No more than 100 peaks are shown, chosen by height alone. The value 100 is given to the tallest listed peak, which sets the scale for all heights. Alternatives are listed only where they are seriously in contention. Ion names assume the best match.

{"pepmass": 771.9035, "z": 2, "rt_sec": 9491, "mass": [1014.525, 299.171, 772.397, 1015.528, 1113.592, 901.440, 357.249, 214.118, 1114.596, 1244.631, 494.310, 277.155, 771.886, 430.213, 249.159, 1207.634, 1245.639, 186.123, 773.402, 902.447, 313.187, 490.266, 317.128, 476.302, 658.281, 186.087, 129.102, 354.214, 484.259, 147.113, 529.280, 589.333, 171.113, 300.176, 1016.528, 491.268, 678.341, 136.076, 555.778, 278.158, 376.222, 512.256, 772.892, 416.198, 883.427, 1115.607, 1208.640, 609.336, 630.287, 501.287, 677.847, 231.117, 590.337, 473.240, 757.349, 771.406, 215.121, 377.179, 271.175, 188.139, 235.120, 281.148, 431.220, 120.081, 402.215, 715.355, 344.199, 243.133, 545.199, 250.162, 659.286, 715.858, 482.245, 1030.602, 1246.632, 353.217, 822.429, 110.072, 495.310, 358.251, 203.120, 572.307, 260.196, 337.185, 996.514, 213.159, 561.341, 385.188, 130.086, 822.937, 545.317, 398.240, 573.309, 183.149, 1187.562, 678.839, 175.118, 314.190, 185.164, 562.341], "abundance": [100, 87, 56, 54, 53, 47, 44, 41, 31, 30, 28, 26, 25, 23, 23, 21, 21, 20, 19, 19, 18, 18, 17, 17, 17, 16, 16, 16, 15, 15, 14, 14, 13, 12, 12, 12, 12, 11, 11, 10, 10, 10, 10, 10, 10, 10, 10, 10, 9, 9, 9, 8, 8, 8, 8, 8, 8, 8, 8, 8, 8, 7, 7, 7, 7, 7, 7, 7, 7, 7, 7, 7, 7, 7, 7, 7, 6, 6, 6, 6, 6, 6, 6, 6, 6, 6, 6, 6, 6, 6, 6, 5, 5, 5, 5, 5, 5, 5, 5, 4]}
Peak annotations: 147.113 y1, 260.196 y2, 357.249 y3, 494.310 y4, 609.336 y5, 901.440 y7, 1014.525 y8, 1113.592 y9, 1244.631 y10, 715.355 y12++, 171.113 b2, 299.171 b3, 430.213 b4, 529.280 b5, 129.102 y1-H2O, 130.086 y1-NH3, 883.427 y7-H2O, 996.514 y8-H2O, 677.847 y11-H2O++, 678.341 y11-NH3++, 512.256 b5-NH3, 271.175 a3, 402.215 a4, 501.287 a5, 185.164 internal VL-CO, 186.087 internal GQ, 203.120 internal MV-CO, 213.159 internal VL, 231.117 internal MV, 235.120 internal HP, 243.133 internal LE, 317.128 internal GQM, 344.199 internal MVL, 416.198 internal GQMV, 473.240 internal MVLE, 545.199 internal EYDH, 110.072 immonium H, 136.076 immonium Y, 300.176 b3 isotope, 358.251 y3 isotope, 431.220 b4 isotope, 495.310 y4 isotope, 678.839 y11-NH3++ isotope, 715.858 y12++ isotope, 902.447 y7 isotope, 1015.528 y8 isotope, 1016.528 y8 2nd isotope, 1114.596 y9 isotope, 1115.607 y9 2nd isotope, 1245.639 y10 isotope, 1246.632 y10 2nd isotope
Putative peptide: LGQMVLEYDHPLK
Conf.: 99%
Lower-ranked matches: -
Modified residues: none
Formula: C70H111N17O20S
Calculated mass: 1541.7912 Da
Precursor error: +0.8 ppm
Share of listed intensity explained: 60%
Backbone bonds with an ion: 11 of 12
Source protein: Nck-associated protein 1-like (NCKAP1L, P55160)
Position in protein: 176-188
Protein's organism: Homo sapiens
Order not fixed by the main ion series: E7-Y8

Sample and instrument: Organism(s): Homo sapiens. Conditions of this sample: material: peripheral blood mononuclear cell nuclear extract; treatment: none (nuclear proteome); extract: nuclear extract, FASP digest; method: label-free, SAX fractionation; fraction: SAX pH 8. The protein sample was treated with trypsin for digestion. Fragmentation was done with HCD.